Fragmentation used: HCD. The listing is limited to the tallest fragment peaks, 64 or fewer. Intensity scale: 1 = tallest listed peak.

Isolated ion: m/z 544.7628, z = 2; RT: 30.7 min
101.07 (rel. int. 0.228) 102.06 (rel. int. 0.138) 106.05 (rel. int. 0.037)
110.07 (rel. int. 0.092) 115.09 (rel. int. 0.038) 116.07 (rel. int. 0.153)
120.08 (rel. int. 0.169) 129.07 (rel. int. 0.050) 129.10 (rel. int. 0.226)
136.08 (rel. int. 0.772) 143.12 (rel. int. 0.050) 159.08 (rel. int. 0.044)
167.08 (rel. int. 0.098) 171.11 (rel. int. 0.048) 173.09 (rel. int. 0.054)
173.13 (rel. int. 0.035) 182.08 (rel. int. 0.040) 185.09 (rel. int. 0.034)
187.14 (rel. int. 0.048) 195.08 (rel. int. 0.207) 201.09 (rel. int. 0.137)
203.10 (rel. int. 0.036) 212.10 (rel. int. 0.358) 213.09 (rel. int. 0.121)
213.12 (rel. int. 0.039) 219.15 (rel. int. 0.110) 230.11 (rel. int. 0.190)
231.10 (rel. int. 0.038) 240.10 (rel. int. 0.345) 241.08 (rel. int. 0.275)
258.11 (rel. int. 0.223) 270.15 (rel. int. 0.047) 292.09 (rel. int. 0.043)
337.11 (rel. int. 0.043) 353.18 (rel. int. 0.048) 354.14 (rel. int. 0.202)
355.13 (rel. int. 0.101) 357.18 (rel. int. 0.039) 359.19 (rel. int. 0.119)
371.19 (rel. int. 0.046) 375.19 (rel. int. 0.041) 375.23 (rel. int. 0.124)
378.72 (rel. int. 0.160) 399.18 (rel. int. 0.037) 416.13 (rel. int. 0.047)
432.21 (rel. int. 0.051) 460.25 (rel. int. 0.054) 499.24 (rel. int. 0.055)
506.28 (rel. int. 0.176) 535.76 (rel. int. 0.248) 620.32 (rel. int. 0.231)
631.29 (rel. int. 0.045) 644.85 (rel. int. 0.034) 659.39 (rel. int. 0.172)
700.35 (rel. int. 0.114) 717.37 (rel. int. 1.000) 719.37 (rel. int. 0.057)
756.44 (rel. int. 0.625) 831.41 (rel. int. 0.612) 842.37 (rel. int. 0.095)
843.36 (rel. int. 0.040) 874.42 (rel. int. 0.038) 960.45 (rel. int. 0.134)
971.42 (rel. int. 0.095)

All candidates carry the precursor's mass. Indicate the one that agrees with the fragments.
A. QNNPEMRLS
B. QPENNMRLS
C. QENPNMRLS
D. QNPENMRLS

Choice C (QENPNMRLS). b and y ions that find a matching peak: 4 for A, 6 for B, 9 for C and 6 for D.

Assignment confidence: firm, 99%
Marked peaks:
106.05	y(1)
375.23	y(3)
506.28	y(4)
620.32	y(5)
717.37	y(6)
359.19	y(6)^2+
831.41	y(7)
960.45	y(8)
258.11	b(2)
700.35	y(6)-17
240.10	b(2)-18
241.08	b(2)-17
354.14	b(3)-18
355.13	b(3)-17
101.07	a(1)
230.11	a(2)
535.76	p-18^2+
212.10	internal NP
499.24	internal PNMR
102.06	imm. E